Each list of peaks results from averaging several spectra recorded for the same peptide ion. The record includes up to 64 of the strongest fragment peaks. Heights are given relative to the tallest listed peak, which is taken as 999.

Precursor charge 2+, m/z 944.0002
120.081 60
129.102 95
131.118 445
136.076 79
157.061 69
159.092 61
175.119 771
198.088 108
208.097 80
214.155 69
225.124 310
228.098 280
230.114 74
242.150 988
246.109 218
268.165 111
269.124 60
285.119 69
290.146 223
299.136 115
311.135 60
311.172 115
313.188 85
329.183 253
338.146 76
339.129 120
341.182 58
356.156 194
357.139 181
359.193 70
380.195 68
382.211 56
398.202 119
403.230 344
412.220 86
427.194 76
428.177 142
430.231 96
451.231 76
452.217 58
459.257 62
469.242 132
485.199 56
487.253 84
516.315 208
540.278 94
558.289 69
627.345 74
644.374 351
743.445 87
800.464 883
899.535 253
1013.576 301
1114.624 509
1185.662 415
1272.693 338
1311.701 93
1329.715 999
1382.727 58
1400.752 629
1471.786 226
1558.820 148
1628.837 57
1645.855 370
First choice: LQSSAAGSATNVGVQILDR
Confidence: secure
Alternatives: n/a
Modified residues: none
Explained intensity: 77%
Protein match: Type-1 fimbrial protein, A chain (fimA, P04128)
Species: Escherichia coli
Order taken from the database: L1-Q2
Fragment annotation: 175.119: y1 | 214.155: a2 | 225.124: b2-17 | 228.098: SSA-18 internal | 230.114: SAA internal | 242.150: b2 | 246.109: SSA internal | 290.146: y2 | 311.172: b3-18 | 329.183: b3 | 398.202: b4-18 | 403.230: y3 | 459.257: a5 | 469.242: b5-18 | 487.253: b5 | 516.315: y4 | 540.278: b6-18 | 558.289: b6 | 627.345: y5-17 | 644.374: y5 | 743.445: y6 | 800.464: y7 | 899.535: y8 | 1013.576: y9 | 1114.624: y10 | 1185.662: y11 | 1272.693: y12 | 1311.701: y13-18 | 1329.715: y13 | 1400.752: y14 | 1471.786: y15 | 1558.820: y16 | 1628.837: y17-17 | 1645.855: y17

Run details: Source species: Escherichia coli. Method used for fragmentation: HCD.